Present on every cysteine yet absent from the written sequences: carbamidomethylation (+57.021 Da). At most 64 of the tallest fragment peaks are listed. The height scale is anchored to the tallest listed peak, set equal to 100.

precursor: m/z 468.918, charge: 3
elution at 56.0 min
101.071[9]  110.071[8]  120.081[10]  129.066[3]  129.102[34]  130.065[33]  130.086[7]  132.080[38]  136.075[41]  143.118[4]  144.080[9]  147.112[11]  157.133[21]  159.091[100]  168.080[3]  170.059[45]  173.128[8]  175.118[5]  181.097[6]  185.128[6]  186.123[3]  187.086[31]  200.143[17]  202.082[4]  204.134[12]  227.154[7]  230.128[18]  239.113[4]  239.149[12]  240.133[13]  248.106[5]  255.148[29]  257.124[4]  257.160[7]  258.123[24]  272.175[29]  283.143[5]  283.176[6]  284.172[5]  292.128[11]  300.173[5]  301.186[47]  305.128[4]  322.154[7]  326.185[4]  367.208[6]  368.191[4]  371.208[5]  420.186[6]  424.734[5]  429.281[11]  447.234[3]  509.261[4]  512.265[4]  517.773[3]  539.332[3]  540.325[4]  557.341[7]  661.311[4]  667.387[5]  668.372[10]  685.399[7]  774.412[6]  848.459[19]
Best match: WLAWYQQKPGK (confidence 99%)
Mods: none
Formula: C69H97N17O15
Calculated monoisotopic mass: 1403.7350 Da
Explained intensity: 46%
Bond coverage: 9 of 10
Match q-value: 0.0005
Termini: one end was not made by the enzyme
Order taken from the database: W1-L2
Identified fragments: 101.07 = Imm-Q, 129.10 = y1-18, 130.09 = y1-17, 136.08 = Imm-Y, 147.11 = y1, 159.09 = Imm-W, 186.12 = y2-18, 204.13 = y2, 272.18 = a2, 283.18 = y3-18, 300.17 = b2, 301.19 = y3, 371.21 = b3, 420.19 = int. YQQ, 424.73 = y7(2+), 429.28 = y4, 509.26 = y8-17(2+), 517.77 = y8(2+), 557.34 = y5, 668.37 = y6-17, 685.40 = y6, 848.46 = y7

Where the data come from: The study's record names Mycobacterium tuberculosis and Homo sapiens. Recorded for this sample: extract: FASP tryptic digest. Protease: trypsin. These are HCD spectra acquired on Q Exactive.